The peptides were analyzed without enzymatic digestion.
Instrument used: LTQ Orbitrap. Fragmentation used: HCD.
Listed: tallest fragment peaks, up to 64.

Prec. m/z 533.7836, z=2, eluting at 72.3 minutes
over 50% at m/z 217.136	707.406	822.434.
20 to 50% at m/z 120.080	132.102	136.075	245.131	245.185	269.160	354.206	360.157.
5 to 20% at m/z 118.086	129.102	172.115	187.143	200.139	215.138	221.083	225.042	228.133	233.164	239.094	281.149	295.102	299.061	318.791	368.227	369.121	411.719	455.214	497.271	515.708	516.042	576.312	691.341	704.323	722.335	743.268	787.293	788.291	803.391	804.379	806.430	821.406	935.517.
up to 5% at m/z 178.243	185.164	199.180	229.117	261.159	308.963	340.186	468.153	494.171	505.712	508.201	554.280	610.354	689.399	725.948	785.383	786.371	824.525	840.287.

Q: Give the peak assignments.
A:
217.14	a2
707.41	y6
822.43	y7
245.13	b2
132.10	y1
269.16	y2
360.16	b3
354.21	y6(2+)
935.52	y8
368.23	y3
411.72	y7(2+)
576.31	int. PLEVH
455.21	int. DPLE
497.27	y4
610.35	y5
229.12	int. LD
340.19	int. PLE
689.40	y6-H2O

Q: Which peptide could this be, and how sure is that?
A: MLDPLEVHL
Assignment confidence: very high
Next best: nothing close

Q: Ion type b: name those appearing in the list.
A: b2 and b3.

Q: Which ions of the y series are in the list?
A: y1, y2, y3, y4, y5, y6, y7 and y8.